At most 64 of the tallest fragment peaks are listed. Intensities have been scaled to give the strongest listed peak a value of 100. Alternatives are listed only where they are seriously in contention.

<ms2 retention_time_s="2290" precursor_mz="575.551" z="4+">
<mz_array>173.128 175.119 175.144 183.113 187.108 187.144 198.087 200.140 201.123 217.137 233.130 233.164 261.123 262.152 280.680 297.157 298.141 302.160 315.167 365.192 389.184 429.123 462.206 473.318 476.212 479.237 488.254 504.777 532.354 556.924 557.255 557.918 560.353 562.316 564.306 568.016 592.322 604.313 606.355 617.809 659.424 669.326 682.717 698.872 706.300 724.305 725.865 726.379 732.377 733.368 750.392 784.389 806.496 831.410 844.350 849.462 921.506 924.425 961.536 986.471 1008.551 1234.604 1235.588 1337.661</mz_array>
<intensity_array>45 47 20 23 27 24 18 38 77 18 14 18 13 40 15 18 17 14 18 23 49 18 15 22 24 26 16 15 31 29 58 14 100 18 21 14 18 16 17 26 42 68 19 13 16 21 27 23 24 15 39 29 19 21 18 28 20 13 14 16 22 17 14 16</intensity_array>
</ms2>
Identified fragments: 175.119 -> y1 | 200.140 -> a2 | 280.680 -> y5++ | 365.192 -> b3 | 462.206 -> b4-NH3 | 473.318 -> y4 | 479.237 -> b4 | 504.777 -> y9++ | 560.353 -> y5 | 592.322 -> b5 | 659.424 -> y6 | 669.326 -> y12++ | 725.865 -> y13++ | 732.377 -> b7-H2O | 733.368 -> b7-NH3 | 750.392 -> b7 | 806.496 -> y7 | 849.462 -> b8 | 921.506 -> y8 | 1008.551 -> y9 | 1337.661 -> y12
Candidate: NLHNITGVLMTD(-h2o)SDFVSAVKR, possible / NLHNITGVLMT(-h2o)DSDFVSAVKR, possible
Localization is not certain.
Source protein: A-kinase anchor protein 4 (AKAP4, A0A8U0MUB6)

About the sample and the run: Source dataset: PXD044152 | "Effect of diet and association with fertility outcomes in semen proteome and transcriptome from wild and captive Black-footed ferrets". organism=Mustela nigripes. Recorded for this sample: material: semen (pooled by diet group); method: C18 nanoLC 60 min, Orbitrap Exploris 480, data-dependent acquisition. Proteolytic enzyme: trypsin.